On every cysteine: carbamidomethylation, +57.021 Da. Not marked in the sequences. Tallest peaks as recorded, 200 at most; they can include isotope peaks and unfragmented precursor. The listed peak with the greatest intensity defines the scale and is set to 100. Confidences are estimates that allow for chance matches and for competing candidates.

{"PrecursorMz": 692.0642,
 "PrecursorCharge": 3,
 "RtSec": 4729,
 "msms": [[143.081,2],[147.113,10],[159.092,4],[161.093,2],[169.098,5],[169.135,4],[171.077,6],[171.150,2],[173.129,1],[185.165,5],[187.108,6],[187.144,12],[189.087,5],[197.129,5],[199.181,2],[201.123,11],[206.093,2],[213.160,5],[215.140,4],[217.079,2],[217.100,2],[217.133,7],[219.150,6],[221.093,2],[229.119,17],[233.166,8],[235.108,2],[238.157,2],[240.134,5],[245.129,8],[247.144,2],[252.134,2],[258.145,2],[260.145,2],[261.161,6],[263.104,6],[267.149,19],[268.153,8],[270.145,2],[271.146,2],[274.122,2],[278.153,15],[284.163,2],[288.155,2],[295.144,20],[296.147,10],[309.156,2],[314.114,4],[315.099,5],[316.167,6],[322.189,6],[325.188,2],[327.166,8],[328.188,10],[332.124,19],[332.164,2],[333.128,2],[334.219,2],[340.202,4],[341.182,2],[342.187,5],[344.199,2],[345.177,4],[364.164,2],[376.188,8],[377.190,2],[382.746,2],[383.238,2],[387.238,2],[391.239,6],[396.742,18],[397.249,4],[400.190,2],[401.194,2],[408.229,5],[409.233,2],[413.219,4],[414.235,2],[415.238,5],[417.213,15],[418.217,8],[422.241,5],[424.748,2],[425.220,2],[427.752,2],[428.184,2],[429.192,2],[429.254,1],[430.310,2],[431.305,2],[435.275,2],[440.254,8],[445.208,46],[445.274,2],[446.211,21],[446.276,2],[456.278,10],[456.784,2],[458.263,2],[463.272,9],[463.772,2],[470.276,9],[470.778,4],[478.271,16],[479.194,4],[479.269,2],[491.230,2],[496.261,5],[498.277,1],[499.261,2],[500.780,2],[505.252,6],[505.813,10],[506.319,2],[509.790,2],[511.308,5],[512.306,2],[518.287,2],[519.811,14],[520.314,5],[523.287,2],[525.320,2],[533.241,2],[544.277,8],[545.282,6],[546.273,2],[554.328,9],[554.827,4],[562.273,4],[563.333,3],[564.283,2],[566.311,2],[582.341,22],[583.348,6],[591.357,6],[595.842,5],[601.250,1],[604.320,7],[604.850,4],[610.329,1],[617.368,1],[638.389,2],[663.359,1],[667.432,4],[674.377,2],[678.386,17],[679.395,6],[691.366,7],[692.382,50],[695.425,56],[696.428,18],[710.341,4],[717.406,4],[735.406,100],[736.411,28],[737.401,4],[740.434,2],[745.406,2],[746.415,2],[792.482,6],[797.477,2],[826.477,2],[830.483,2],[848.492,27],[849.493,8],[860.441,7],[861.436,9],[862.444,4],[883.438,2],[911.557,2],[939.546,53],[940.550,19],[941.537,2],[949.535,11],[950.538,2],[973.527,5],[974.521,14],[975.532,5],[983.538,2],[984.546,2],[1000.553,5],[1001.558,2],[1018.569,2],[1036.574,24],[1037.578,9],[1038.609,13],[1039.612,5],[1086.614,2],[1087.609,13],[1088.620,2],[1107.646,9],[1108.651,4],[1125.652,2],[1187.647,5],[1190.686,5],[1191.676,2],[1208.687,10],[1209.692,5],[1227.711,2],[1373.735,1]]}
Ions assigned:
147.11 → y_1
161.09 → int(ST-CO)
169.10 → int(VS-H2O)
171.08 → int(ST-H2O)
173.13 → int(SI-CO)
187.11 → int(VS)
187.14 → int(TI-CO)
189.09 → int(ST)
197.13 → int(TI-H2O)
201.12 → int(SI)
215.14 → int(TI)
217.13 → int(PF-CO)
219.15 → int(FV-CO)
233.17 → a_2
240.13 → int(IGS-H2O)
245.13 → int(PF)
247.14 → int(FV)
258.15 → int(IGS)
260.15 → y_2-H2O
261.16 → b_2
270.15 → int(VST-H2O)
278.15 → y_2
288.16 → int(VST)
322.19 → int(LHA)
332.16 → int(SIM)
344.20 → int(PFV)
345.18 → int(GSIS)
391.24 → y_3
396.74 → b_7²⁺
424.75 → y_8²⁺
435.28 → int(LLHA)
470.28 → b_8²⁺
470.78 → b_8²⁺ 13C
478.27 → y_4
509.79 → y_10-H2O²⁺
511.31 → b_4
519.81 → b_9²⁺
520.31 → b_9²⁺ 13C
554.33 → b_10-H2O²⁺
554.83 → b_10-H2O²⁺ 13C
563.33 → b_10²⁺
582.34 → b_5
583.35 → b_5 13C
591.36 → y_5
604.85 → b_11-H2O²⁺
667.43 → a_6
678.39 → y_6
679.40 → y_6 13C
695.43 → b_6
696.43 → b_6 13C
717.41 → y_7-H2O
735.41 → y_7
736.41 → y_7 13C
792.48 → b_7
830.48 → y_8-H2O
848.49 → y_8
849.49 → y_8 13C
911.56 → a_8
939.55 → b_8
940.55 → b_8 13C
949.54 → y_9
950.54 → y_9 13C
1018.57 → y_10-H2O
1036.57 → y_10
1037.58 → y_10 13C
1038.61 → b_9
1039.61 → b_9 13C
1107.65 → b_10-H2O
1108.65 → b_10-H2O 13C
1125.65 → b_10
1208.69 → b_11-H2O
1209.69 → b_11-H2O 13C
Shortlist:
1. FLLHALPFVSTIGSISIMK, secure, 99%
Calculated mass: 2073.1697 Da
Mass error: +0.5 ppm
Protein: Vitellogenin domain-containing protein (PSYICH_LOCUS4632, A0A9P0G871)
Protein positions: 374-392
Organism: Psylliodes chrysocephalus
Observed mass: 2073.171 Da
Order not fixed by the main ion series: F1-L2, L3-H4

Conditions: The biological material was derived from Psylliodes chrysocephalus. Cleaved with trypsin. Acquisition details: instrument Q Exactive, fragmentation HCD.